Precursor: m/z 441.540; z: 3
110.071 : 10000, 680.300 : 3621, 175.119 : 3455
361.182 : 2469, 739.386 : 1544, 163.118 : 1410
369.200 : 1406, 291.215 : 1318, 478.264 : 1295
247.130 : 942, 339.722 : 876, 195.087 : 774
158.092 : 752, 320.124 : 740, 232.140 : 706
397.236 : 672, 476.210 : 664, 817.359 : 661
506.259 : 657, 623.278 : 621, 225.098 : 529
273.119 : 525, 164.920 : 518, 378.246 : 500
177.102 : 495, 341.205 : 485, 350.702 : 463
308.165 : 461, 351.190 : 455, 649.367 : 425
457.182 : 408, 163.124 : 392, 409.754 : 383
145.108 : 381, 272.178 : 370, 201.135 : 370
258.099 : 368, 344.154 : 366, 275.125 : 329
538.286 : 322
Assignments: 175.119 is y1 +R, 361.182 is y3 +AD, 476.210 is y4 +D, 623.278 is y5 +F, 680.300 is y6 +G, 817.359 is y7 +H, 232.140 is b1 +[iTRAQ4plex]-S, 369.200 is b2 +H, 506.259 is b3 +H, 158.092 is y1-NH3, 273.119 is y2-NH3, 344.154 is y3-NH3, 351.190 is b2-H2O, 341.205 is a2, 478.264 is a3, 195.087 is internal HG, 247.130 is internal HH-CO, 275.125 is internal HH, 320.124 is internal GFD, 457.182 is internal HGFD, 110.071 is imm H, 145.108 is cleaved tag
Proposed sequence: [iTRAQ4plex]-SHHHGFDADR
P(correct): 0.99
Modifications: an iTRAQ 4-plex tag on the N-terminus
Monoisotopic mass: 1321.6034 Da
Matched intensity: 74%
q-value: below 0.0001
Measured neutral mass: 1321.598 Da

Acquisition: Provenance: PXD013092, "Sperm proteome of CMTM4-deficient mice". Sample source (organism): Mus musculus. The sample: material: sperm; itraq mix: Cmtm4 knockout and wild type. Digestion was done with trypsin. Data acquired on Q Exactive.